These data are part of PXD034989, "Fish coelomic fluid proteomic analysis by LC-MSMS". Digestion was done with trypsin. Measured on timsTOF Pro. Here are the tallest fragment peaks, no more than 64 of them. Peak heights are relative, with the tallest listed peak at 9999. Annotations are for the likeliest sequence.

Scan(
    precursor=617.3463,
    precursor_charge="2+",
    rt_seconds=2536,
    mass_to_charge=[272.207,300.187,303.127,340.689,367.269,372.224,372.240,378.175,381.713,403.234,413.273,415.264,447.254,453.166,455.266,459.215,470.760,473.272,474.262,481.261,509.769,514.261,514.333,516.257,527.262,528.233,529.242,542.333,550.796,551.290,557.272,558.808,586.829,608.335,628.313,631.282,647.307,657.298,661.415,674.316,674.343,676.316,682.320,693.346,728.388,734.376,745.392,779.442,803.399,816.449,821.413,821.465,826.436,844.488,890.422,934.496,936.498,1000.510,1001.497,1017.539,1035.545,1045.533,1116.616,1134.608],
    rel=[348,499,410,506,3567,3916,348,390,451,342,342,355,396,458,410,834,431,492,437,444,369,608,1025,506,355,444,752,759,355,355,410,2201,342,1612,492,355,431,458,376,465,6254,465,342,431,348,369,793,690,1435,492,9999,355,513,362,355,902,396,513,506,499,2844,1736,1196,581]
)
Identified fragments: 372.224 is y3; 473.272 is y4; 674.343 is y6; 821.413 is y7; 934.496 is y8; 1035.545 is y9; 1134.608 is y10; 300.187 is b3; 413.273 is b4; 455.266 is y4-H2O; 803.399 is y7-H2O; 1017.539 is y9-H2O; 509.769 is y9-NH3++; 1116.616 is y10-H2O; 558.808 is y10-H2O++; 542.333 is b5-H2O; 608.335 is p-H2O++; 303.127 is internal SNT
First choice: VVTLFSNTPQK
Estimated confidence: 99%
Formula: C56H92N14O17; Monoisotopic mass: 1232.6765 Da; Explained intensity: 57%; Backbone bonds with an ion: 7 of 10; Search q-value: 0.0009; Neutral mass: 1232.678 Da; Order not fixed by the main ion series: S6-N7, P9-K11